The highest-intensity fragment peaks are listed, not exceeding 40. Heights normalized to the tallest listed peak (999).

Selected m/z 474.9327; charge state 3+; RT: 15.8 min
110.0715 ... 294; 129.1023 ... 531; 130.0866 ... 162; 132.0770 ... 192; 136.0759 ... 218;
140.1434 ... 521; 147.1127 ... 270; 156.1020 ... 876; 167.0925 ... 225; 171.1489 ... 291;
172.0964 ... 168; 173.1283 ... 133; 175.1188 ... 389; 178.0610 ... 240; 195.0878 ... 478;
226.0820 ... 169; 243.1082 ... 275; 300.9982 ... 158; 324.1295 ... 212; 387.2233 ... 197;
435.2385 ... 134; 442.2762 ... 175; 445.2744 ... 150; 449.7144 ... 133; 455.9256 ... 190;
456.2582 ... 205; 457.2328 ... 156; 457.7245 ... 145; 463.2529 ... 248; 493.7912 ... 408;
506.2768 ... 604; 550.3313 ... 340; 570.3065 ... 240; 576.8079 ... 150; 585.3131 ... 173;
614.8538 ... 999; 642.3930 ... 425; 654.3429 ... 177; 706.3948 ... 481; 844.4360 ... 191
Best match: GHEIGVTTK(lac)RPR
ID confidence: 30%
Observed mass: 1421.776 Da
Annotation:
m/z 110.0715: imm(H)
m/z 167.0925: a2
m/z 175.1188: y1
m/z 195.0878: b2
m/z 324.1295: b3
m/z 455.9256: y11(3+)
m/z 456.2582: y11(3+) isotope
m/z 493.7912: y8(2+)
m/z 550.3313: y9(2+)
m/z 614.8538: y10(2+)

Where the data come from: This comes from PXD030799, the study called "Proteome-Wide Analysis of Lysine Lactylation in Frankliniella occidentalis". organism=Frankliniella sp. BIOUG14947-G11. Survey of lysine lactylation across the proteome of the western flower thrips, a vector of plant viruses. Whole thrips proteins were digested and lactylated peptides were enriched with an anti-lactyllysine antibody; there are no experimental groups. The sample: material: whole insect; extract: anti-lactyllysine immunoaffinity enrichment. Proteolysis: trypsin. Fragmentation was carried out by HCD, with Q Exactive HF as the instrument.